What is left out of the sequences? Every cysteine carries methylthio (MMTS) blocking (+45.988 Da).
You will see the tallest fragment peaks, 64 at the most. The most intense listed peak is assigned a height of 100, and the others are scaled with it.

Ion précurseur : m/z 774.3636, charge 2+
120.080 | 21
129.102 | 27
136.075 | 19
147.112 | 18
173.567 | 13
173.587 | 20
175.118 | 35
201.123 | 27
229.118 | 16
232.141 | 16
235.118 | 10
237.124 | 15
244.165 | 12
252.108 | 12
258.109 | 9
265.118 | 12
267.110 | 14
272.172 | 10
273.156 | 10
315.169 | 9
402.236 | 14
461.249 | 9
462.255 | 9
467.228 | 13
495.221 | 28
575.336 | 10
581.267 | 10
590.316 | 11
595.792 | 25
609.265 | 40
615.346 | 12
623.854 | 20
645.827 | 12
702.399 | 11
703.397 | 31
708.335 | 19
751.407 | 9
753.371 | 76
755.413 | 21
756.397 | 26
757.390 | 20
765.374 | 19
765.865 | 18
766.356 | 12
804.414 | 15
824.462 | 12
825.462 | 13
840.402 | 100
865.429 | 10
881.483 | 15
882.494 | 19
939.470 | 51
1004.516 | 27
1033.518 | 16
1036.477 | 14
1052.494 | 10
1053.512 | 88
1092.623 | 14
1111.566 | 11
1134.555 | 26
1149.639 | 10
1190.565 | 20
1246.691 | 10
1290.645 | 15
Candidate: DLEHNVSPGYNFR [0.99]
PTMs: none | Monoisotopic mass: 1546.7165 Da | Precursor error: -2.5 ppm | Intensity explained: 47% | Protein: P2X purinoceptor 4 (P2rx4, Q9JJX6) | Position in protein: 283-295 | Protein's organism: Mus musculus | Measured neutral mass: 1546.713 Da | Residues whose order the peaks leave open: D1-L2, P8-F12
Matched peaks: imm(F) at 120.080; imm(Y) at 136.075; y1+ at 175.118; a2+ at 201.123; b2+ at 229.118; int HN at 252.108; int EH at 267.110; a4+ at 467.228; b4+ at 495.221; a5+ at 581.267; y10++ at 595.792; b5+ at 609.265; b6+ at 708.335; y6+ at 753.371; y7+ at 840.402; y8+ at 939.470; y9+ at 1053.512; y10+ at 1190.565
Looks chimeric with: ADASSLTVDVTSPASK [z=2] - y1+ at 147.112; b3+ at 258.109; y4+ at 402.236; y6+ at 590.316; y8+ at 804.414

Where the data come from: Sample source (organism): Mus musculus. The sample: material: lacrimal gland; strain: NOR/LtJ (NOD-derived); health: Sjögren's disease model (dry eye); time: 38 weeks of age; extract: urea lysate, S-Trap tryptic digest. The protease here was trypsin. MS instrument: Orbitrap Fusion ETD | fragmentation: HCD.